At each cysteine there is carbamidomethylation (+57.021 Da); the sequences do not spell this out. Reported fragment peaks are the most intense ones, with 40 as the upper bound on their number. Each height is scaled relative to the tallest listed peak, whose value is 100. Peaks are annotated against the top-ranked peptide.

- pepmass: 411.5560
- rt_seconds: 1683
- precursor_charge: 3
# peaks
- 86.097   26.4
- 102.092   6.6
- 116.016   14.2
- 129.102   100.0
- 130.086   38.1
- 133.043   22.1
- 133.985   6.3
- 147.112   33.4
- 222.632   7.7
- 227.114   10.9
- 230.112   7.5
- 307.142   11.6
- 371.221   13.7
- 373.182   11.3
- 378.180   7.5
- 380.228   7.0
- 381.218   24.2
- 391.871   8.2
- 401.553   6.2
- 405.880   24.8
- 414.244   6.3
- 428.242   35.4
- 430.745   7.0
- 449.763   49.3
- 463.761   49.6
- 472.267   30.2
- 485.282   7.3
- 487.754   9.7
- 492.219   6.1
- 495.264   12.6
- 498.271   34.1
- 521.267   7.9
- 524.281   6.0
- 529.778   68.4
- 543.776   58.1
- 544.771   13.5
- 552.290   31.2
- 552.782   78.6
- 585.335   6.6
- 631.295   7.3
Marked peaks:
mz,ion
147.112,y1
307.142,y2
378.180,y3
492.219,y4
430.745,y7^2
495.264,y8^2
373.182,b3
585.335,b5
371.221,b6^2
428.242,b7^2
463.761,b8^2
543.776,b9^2
129.102,y1-18
130.086,y1-17
631.295,y5-17
227.114,b2-17
405.880,p-17^3
86.097,imm L/I
133.043,imm C(cam)
Best hit: SREVIRNACK
Confidence: 99%
Runners-up: -
PTMs: only the fixed ones
Elemental formula: C49H89N19O16S
Error: +0.5 ppm
Bonds covered: 7 of 9
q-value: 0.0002

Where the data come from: Species listed for the study: Homo sapiens and Mus musculus. Protease used: trypsin. The data come from Q Exactive.